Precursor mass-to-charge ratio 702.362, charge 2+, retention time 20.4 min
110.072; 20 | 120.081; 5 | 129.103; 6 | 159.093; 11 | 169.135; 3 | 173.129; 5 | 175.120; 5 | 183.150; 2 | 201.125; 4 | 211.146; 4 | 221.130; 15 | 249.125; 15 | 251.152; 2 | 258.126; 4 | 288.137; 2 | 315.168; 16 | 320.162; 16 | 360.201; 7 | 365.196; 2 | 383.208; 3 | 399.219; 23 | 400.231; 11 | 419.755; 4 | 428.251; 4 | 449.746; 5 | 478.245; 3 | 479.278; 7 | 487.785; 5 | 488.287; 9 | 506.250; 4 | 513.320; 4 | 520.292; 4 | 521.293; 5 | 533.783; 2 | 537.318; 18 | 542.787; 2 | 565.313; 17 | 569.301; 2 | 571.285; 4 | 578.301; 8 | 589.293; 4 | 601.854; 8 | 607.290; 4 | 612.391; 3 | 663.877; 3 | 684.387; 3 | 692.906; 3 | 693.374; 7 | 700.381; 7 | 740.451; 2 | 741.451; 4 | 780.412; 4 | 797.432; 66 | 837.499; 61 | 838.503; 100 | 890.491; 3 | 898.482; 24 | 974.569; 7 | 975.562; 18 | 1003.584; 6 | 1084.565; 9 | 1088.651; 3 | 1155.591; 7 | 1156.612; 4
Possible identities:
- TFAWTPPKDANR (high)
Mods: none; Elemental formula: C64H94N18O18; Calculated monoisotopic mass: 1402.6993 Da; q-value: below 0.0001; Protein match: DUF2092 domain-containing protein (C3Y92_16470, A0A4P6I458); Position in protein: 230-241; Observed mass: 1402.709 Da
Peak annotations: 120.08 Imm-F; 159.09 Imm-W; 175.12 y1+; 221.13 a2+; 249.13 b2+; 315.17 int(KDA); 320.16 b3+; 360.20 y3+; 399.22 y7++; 449.75 y8++; 478.25 a4+; 506.25 b4+; 533.78 y9-H2O++; 542.79 y9++; 569.30 y10-H2O++; 578.30 y10++; 607.29 b5+; 700.38 y6+; 780.41 y7-NH3+; 797.43 y7+; 898.48 y8+; 1084.57 y9+; 1155.59 y10+

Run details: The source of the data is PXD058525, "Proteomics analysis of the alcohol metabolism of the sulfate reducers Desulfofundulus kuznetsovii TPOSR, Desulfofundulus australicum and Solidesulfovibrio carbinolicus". The sample: material: cells; genotype: wild type; treatment: electron donor: ethanol; dose: 20 mM; medium: sulfate basal medium with cobalt and vitamin B12; time: mid-exponential phase. Peptides were generated by digestion with trypsin. The measurements used Orbitrap Exploris 480 as the mass spectrometer and HCD for fragmentation.